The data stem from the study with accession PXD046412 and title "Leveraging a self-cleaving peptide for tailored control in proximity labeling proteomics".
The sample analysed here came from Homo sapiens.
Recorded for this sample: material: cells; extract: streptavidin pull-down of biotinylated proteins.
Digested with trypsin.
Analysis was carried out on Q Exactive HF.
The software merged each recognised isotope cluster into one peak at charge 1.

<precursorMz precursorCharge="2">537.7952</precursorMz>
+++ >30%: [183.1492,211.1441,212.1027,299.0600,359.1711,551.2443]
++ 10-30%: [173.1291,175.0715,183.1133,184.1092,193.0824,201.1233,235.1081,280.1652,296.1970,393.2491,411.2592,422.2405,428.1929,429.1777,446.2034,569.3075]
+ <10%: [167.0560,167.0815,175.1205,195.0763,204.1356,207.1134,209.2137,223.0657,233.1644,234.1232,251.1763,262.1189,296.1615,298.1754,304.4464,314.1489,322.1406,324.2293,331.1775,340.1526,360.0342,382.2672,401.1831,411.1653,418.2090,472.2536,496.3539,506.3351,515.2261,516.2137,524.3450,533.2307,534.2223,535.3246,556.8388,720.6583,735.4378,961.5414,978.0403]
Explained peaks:
- 173.1291: a2
- 175.0715: y2-H2O
- 183.1133: b2-H2O
- 193.0824: y2
- 201.1233: b2
- 280.1652: internal-SLP-H2O
- 296.1970: b3-H2O
- 298.1754: internal-SLP
- 322.1406: y3-H2O
- 324.2293: internal-LPL
- 340.1526: y3
- 359.1711: internal-PNF
- 393.2491: b4-H2O
- 411.2592: b4
- 422.2405: internal-PLPN
- 446.2034: internal-PNFS
- 472.2536: internal-LPNF
- 506.3351: b5-H2O
- 524.3450: b5
- 533.2307: y5-H2O
- 534.2223: y5-NH3
- 551.2443: y5
- 569.3075: internal-PLPNF
- 735.4378: b7
Top hit: ISLPLPNFSS - 98%
Mods: none
Mass error: +0.1 ppm
Source protein: Vimentin (VIM, P08670)
Location: 411-420
Taxon: Homo sapiens
Neutral mass: 1073.576 Da